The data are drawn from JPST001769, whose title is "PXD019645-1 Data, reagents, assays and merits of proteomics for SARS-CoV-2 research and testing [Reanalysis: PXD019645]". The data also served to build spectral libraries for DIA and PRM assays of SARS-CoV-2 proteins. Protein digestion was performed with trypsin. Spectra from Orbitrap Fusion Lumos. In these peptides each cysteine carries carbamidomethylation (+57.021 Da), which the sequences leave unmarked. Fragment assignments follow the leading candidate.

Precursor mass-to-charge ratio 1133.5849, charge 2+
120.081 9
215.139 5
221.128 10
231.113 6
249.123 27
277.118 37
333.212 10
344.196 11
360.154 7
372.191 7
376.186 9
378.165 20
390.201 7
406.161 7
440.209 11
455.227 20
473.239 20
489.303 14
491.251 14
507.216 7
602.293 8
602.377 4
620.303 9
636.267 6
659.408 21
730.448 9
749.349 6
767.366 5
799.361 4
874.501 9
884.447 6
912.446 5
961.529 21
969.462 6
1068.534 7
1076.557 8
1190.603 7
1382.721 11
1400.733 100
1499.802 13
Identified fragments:
| m/z | ion |
|---|---|
| 1400.733 | y15 |
| 277.118 | b2 |
| 249.123 | a2 |
| 961.529 | y11 |
| 659.408 | y7 |
| 473.239 | b4-H2O |
| 378.165 | internal TFE |
| 489.303 | y5 |
| 491.251 | b4 |
| 1499.802 | y16 |
| 1382.721 | y15-H2O |
| 333.212 | y3 |
| 376.186 | internal FEV |
| 120.081 | Imm-F |
| 620.303 | b5-H2O |
| 730.448 | y8 |
| 874.501 | y10 |
| 1076.557 | b9 |
| 372.191 | b3-H2O |
| 390.201 | b3 |
| 360.154 | internal TFE-H2O |
| 1190.603 | b10 |
| 749.349 | b6-H2O |
| 215.139 | internal LT |
| 767.366 | b6 |
Suggested sequence: EFLTFEVPLNDSGSAGLGVSVK
Probability: 0.99
Also possible: nothing close
Monoisotopic mass: 2265.1529 Da
Precursor error: +1.0 ppm
Share of listed intensity explained: 78%
Neutral mass: 2265.155 Da
Order taken from the database: E1-F2, F5-E6, P8-L9, G13-S14, G16-L17, G18-V19, S20-K22